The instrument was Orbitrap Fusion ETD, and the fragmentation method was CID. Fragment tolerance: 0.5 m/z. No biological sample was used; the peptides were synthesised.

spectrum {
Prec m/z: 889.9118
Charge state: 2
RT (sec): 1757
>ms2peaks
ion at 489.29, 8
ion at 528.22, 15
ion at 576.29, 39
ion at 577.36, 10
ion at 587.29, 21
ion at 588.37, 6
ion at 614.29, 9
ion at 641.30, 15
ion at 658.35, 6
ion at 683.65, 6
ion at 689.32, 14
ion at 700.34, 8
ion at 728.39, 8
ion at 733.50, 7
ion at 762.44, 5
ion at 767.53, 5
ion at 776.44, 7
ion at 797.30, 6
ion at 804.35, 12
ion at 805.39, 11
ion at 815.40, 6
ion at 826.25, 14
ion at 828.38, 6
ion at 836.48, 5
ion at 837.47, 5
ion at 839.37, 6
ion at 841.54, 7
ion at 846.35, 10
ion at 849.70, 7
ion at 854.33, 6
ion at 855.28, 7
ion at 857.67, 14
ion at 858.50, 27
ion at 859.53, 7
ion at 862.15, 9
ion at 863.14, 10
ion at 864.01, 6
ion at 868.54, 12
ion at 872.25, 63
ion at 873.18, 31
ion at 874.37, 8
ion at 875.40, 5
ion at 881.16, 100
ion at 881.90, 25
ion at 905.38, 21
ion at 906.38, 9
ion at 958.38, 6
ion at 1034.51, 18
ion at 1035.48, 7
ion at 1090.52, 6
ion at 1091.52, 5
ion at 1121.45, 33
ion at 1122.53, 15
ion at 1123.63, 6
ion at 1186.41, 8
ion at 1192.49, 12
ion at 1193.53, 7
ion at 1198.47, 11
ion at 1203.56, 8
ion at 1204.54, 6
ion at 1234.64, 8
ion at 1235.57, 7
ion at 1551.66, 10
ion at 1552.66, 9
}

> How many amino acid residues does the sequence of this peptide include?
16 residues.

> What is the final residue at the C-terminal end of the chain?
Arginine, written R.

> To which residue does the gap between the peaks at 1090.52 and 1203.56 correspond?
Here the gap is 113.04, a match for leucine or isoleucine (L/I) with its residue mass of 113.08.

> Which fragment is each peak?
y4 at 489.29; b5-17 at 528.22; y5 at 576.29; y5 isotope at 577.36; b6-17 at 641.30; b6 at 658.35; y6 at 689.32; b7-17 at 728.39; y14^2 at 776.44; y7 at 804.35; a8 at 846.35; b8 at 874.37; b8 isotope at 875.40; precursor-18^2 at 881.16; y8 at 905.38; y8 isotope at 906.38; b9-17 at 958.38; y9 at 1034.51; y9 isotope at 1035.48; b10 at 1090.52; b10 isotope at 1091.52; y10 at 1121.45; y10 isotope at 1122.53; b11-17 at 1186.41; b11 at 1203.56; b11 isotope at 1204.54; y11 at 1234.64; y11 isotope at 1235.57; y14 at 1551.66; y14 isotope at 1552.66

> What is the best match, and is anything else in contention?
QVSDDLSETDISNEAR (90%)

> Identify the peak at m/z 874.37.
That's b8 at m/z 874.37, in other words the first 8 residues (QVSDDLSE), charge 1+.

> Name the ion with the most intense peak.
m/z 881.16 is assigned as precursor-18^2, that is, the whole peptide after loss of water.

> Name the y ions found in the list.
y4, y5, y6, y7, y8, y9, y10, y11 and y14.